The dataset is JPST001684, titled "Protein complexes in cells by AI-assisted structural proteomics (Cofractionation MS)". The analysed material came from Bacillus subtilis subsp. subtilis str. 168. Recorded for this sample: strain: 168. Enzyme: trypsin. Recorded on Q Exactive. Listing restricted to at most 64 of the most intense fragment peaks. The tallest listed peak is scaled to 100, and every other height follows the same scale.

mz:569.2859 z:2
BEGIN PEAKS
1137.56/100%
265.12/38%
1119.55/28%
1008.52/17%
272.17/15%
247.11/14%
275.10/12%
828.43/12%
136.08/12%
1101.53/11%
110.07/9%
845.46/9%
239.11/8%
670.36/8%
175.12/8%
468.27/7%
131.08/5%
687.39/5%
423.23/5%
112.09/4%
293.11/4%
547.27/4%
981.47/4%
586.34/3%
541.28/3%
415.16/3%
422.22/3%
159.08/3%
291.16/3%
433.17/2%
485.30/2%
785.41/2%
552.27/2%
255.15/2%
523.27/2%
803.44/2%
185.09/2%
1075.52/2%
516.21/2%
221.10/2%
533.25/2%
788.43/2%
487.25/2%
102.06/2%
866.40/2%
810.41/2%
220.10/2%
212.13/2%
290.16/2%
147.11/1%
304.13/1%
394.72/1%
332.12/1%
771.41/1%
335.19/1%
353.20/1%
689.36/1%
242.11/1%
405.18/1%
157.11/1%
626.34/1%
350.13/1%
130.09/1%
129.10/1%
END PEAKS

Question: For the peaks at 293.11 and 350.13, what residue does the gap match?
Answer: The step is 57.02; glycine (G) has residue mass 57.02 and matches it.

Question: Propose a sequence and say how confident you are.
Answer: EYGTTTGRPR
Match confidence: 99%

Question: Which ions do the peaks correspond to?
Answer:
prec 1137.56
a2 265.12
y9 1008.52
y2 272.17
b2-H2O 275.10
y8-NH3 828.43
imm(Y) 136.08
y8 845.46
y6-NH3 670.36
y1 175.12
y4-NH3 468.27
int. GT-CO 131.08
y6 687.39
y8²⁺ 423.23
imm(R-NH3) 112.09
b2 293.11
y5 586.34
int. GT 159.08
b4-H2O 433.17
y4 485.30
y2-NH3 255.15
y7 788.43
a1 102.06
b8 866.40
y7²⁺ 394.72
b3-H2O 332.12
y7-NH3 771.41
y6-H2O²⁺ 335.19
y1-H2O 157.11
b3 350.13

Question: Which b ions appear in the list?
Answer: b2, b3 and b8.

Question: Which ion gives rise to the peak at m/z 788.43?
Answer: The ion y7 gives the peak at m/z 788.43; it corresponds to the last 7 residues (TTTGRPR), charge 1+.

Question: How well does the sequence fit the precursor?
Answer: Using the theoretical m/z of 569.2860, one obtains an error of -0.2 ppm.